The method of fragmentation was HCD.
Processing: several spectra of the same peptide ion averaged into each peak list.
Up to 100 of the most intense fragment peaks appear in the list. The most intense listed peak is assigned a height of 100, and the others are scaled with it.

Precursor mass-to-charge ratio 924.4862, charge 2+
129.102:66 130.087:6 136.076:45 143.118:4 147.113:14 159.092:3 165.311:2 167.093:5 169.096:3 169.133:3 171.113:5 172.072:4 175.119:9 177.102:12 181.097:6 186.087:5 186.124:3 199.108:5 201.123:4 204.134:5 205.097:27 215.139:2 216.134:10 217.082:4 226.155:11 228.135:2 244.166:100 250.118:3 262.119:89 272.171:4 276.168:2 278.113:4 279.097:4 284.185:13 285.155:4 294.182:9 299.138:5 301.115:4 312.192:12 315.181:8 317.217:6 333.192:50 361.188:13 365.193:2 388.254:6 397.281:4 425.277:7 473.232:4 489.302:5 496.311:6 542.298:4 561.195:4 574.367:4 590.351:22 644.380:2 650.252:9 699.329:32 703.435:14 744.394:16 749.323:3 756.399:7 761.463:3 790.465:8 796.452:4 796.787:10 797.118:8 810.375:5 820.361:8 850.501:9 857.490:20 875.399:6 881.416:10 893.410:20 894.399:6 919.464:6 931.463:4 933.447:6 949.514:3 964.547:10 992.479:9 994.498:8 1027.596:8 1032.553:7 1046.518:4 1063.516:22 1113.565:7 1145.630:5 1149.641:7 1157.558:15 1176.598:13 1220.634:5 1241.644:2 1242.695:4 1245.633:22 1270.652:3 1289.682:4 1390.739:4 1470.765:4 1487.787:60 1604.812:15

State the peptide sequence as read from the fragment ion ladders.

Taking the precursor at m/z 924.4862 with its charge of 2+, we get a neutral mass of 1846.958 Da.

y series | from C-terminus | start H2O + H+ (19.018):
y1 147.113: +128.095 = K
y2 244.166: +97.053 = P
y4 473.232: +229.066 = a gap, perhaps D + N
y6 699.329: +226.097 = a gap, perhaps E + P
y(n) 893.410: +194.081 = a gap, perhaps G + H
y(n) 992.479: +99.069 = V
y(n) 1063.516: +71.037 = A
y(n) 1176.598: +113.082 = L/I
y(n) 1289.682: +113.084 = L/I
y(n) 1390.739: +101.057 = T
y(n) 1487.787: +97.048 = P
Delta (MH+ - last y): 360.18 = a gap (residues unknown)

b ions, from the N-terminus, starting at a proton (1.007):
b2 205.097: +204.090 = a gap, perhaps F + G
b3 262.119: +57.022 = G
b4 361.188: +99.069 = V
b(n) 1149.641: +788.453 = a gap (residues unknown)
b(n) 1604.812: +455.171 = a gap (residues unknown)
Subtracting water and the last b ion from MH+: 225.14 = a gap, perhaps K + P

Partial sequence: [gap 204.090]GVPTLLAV[gap 194.081][gap 226.097][gap 229.066]PK. Read L as L or I.

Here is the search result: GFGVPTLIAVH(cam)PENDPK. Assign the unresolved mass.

- GF: calculated 204.090, observed 204.090
- H(cam): calculated 194.080, observed 194.081
- PE: calculated 226.095, observed 226.097
- ND: calculated 229.070, observed 229.066
Total: 1846.958 Da calculated, 1846.958 Da from the precursor.

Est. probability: 99%
Fragment annotation:
y1-H2O	129.102
y1-NH3	130.087
int AV-CO	143.118
y1	147.113
int AV	171.113
a2	177.102
int PT-H2O	181.097
int PT	199.108
b2	205.097
int TL	215.139
y2-H2O	226.155
y2	244.166
b3	262.119
int PTL-H2O	294.182
int PTL	312.192
a4	333.192
b4	361.188
int AVH(cam)	365.193
int LIAV	397.281
int PTLI	425.277
y4	473.232
int PTLIA	496.311
y6	699.329
y13^2	744.394
y7-H2O	875.399
y7	893.410
y7+i	894.399
y8	992.479
y9	1063.516
b11	1149.641
y10	1176.598
y11	1289.682
y12	1390.739
y13-NH3	1470.765
y13	1487.787
b15	1604.812